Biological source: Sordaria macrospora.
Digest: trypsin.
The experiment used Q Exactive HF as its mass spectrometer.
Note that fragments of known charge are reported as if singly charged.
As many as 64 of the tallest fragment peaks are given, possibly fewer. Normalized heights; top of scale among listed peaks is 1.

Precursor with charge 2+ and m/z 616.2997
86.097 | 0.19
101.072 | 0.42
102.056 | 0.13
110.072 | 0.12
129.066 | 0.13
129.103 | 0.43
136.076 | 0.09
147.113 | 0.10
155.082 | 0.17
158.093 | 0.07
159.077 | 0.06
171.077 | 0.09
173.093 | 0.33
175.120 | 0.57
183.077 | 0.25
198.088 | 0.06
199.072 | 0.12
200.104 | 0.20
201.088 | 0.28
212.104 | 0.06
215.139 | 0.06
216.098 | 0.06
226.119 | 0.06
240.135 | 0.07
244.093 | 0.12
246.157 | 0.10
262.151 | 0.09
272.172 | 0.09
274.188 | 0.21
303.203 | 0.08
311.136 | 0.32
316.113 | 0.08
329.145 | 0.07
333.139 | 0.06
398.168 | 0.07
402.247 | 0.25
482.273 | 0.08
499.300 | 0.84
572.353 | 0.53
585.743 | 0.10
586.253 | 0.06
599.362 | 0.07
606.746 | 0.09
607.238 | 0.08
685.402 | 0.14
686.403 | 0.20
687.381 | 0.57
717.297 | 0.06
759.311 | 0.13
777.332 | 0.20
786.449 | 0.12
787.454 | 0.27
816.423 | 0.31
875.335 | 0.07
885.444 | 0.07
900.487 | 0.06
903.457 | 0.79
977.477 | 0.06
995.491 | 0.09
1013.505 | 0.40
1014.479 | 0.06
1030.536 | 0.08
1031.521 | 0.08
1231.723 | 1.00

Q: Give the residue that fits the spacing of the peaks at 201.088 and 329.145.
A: Measured gap 128.057 versus residue mass 128.059: a match to glutamine (Q).

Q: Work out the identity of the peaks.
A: 86.097 (imm L/I), 101.072 (imm Q), 102.056 (a1), 158.093 (y1-NH3), 173.093 (a2), 175.120 (y1), 183.077 (b2-H2O), 198.088 (int. QS-H2O), 200.104 (int. AQ), 201.088 (b2), 216.098 (int. QS), 274.188 (y2), 311.136 (b3-H2O), 329.145 (b3), 398.168 (b4-H2O), 402.247 (y3), 572.353 (y5), 687.381 (y6), 816.423 (y7), 885.444 (y8-H2O), 903.457 (y8), 1013.505 (y9-H2O), 1014.479 (y9-NH3), 1031.521 (y9)

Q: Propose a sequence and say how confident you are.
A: EAQSEDGLQVR [confident]